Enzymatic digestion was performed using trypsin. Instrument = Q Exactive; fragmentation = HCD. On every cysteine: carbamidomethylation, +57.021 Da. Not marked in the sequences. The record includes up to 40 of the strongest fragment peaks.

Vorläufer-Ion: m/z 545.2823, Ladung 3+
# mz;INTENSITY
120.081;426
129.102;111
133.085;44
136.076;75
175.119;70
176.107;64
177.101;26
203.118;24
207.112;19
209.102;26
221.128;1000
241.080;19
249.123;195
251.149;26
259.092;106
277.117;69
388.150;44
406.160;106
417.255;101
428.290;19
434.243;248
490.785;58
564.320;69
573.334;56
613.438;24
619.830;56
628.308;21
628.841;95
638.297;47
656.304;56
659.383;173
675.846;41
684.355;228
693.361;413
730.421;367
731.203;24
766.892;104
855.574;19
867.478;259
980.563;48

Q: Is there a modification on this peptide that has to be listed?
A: Yes, list a diglycine remnant of ubiquitin on K11.

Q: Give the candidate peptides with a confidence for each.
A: TFEEFLHAIEK[+114.0429]R
Match confidence: 0.99
Alternatives: none found

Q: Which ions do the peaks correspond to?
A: y(1) = 175.12 | y(2) = 417.26 | y(4) = 659.38 | y(5) = 730.42 | y(6) = 867.48 | y(6)(2+) = 434.24 | y(7) = 980.56 | y(7)(2+) = 490.79 | y(8)(2+) = 564.32 | y(9)(2+) = 628.84 | y(10)(2+) = 693.36 | y(11)(2+) = 766.89 | b(2) = 249.12 | y(9)-H2O(2+) = 619.83 | y(10)-H2O(2+) = 684.36 | a(2) = 221.13 | int(HA) = 209.10 | int(EE-H2O) = 241.08 | int(LH) = 251.15 | int(EE) = 259.09 | int(FE) = 277.12 | int(FEE-H2O) = 388.15 | int(FEE) = 406.16 | imm. F = 120.08